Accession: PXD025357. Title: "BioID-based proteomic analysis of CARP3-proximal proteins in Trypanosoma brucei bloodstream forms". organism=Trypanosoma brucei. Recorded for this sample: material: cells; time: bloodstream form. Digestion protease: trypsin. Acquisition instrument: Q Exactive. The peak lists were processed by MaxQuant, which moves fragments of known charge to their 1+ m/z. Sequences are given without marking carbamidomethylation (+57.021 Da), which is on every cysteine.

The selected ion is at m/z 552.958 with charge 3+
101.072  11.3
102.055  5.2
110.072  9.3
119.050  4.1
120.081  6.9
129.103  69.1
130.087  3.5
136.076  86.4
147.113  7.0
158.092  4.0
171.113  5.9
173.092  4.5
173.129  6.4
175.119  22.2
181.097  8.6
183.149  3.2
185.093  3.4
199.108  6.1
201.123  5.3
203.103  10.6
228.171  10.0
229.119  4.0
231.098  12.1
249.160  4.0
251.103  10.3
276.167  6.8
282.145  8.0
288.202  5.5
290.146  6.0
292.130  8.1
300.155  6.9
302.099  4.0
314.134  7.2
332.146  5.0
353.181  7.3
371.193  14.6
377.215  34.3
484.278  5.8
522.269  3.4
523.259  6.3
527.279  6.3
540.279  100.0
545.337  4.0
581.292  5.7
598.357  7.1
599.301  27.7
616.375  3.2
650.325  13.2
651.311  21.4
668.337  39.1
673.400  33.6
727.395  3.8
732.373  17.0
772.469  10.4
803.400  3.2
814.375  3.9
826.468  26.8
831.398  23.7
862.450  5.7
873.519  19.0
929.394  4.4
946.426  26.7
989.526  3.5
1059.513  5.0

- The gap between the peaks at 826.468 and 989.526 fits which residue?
  The observed gap, 163.058, agrees with the residue mass of tyrosine (Y), 163.063.

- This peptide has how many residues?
  Peptide length = 14 residues.

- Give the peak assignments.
  175.119 (y1), 276.167 (y2), 377.215 (y3), 540.279 (y4), 668.337 (y5), 831.398 (y6), 946.426 (y7), 1059.513 (y8), 228.171 (b2), 598.357 (b6), 826.468 (b8), 989.526 (b9), 158.092 (y1-NH3), 522.269 (y4-H2O), 650.325 (y5-H2O), 651.311 (y5-NH3), 814.375 (y6-NH3), 929.394 (y7-NH3), 171.113 (internal-PT-CO), 173.092 (internal-TA), 181.097 (internal-PT-H2O), 185.093 (internal-TT-H2O), 199.108 (internal-PT), 201.123 (internal-LD-CO), 203.103 (internal-TT), 229.119 (internal-LD), 282.145 (internal-PTT-H2O), 292.130 (internal-YQ), 300.155 (internal-PTT), 371.193 (internal-PTTA), 484.278 (internal-PTTAL), 599.301 (internal-PTTALD), 101.072 (imm. Q), 136.076 (imm. Y)

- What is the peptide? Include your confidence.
  VKPTTALDYQYTTR, 0.98

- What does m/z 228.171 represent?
  The peak at m/z 228.171 comes from b2, that is, the first 2 residues (VK), charge 1+.

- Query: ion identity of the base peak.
  The identity of the m/z 540.279 peak is y4: the last 4 residues (YTTR), charge 1+.